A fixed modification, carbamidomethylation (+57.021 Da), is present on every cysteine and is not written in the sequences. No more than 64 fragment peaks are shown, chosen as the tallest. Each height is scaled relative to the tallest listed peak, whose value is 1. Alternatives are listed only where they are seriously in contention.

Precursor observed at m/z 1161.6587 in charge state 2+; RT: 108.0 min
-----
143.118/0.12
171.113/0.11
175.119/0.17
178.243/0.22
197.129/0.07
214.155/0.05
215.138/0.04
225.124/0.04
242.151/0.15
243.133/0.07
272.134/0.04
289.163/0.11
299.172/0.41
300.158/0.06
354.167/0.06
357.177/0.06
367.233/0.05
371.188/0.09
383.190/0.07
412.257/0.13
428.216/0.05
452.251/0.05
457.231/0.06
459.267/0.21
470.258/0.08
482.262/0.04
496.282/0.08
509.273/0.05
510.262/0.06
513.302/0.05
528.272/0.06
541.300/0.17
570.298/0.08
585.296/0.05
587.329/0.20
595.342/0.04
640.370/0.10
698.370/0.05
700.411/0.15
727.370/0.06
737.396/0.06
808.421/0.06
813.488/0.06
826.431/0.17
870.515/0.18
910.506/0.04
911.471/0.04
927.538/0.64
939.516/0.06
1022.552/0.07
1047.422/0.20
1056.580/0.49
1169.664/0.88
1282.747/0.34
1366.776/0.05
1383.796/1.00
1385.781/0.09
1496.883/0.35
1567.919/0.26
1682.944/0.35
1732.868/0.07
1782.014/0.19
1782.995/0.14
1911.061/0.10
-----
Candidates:
- GLQLEVDAITILEGGLIQGINR (99%)
Molecular formula: C102H176N28O33 | Calculated mass: 2321.2955 Da | Precursor error: +3.2 ppm | Matched intensity: 83% | Backbone bonds with an ion: 19 of 21 | Protein: Cobalamin B12-binding protein (Moth_1447, Q2RII2) | Position in protein: 357-378 | Precursor neutral mass: 2321.303 Da | Order not fixed by the main ion series: G1-L2, G19-I20
Peak labels:
a2+ 143.12
b2+ 171.11
y1+ 175.12
internal-IT-H2O 197.13
internal-LQ-CO 214.16
internal-IT 215.14
internal-LE-H2O 225.12
internal-LQ 242.15
internal-LE 243.13
y2-NH3+ 272.13
y2+ 289.16
b3+ 299.17
internal-DAI 300.16
internal-LEGG 357.18
b4+ 412.26
internal-LEVD 457.23
y4+ 459.27
internal-QLEV 470.26
a5+ 513.30
b5+ 541.30
y5-NH3+ 570.30
y5+ 587.33
b6+ 640.37
y6+ 700.41
b8-H2O+ 808.42
y7+ 813.49
b8+ 826.43
y8+ 870.52
y9-NH3+ 910.51
y9+ 927.54
b9+ 939.52
b10-H2O+ 1022.55
y10+ 1056.58
y11+ 1169.66
y12+ 1282.75
y13-NH3+ 1366.78
y13+ 1383.80
y14+ 1496.88
y15+ 1567.92
y16+ 1682.94
y17+ 1782.01
y18+ 1911.06

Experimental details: Origin (species): Moorella thermoacetica ATCC 39073. Experimental condition: strain: ATCC 39073. Proteins were proteolysed with trypsin. Run on Orbitrap Fusion Lumos, fragmented with HCD.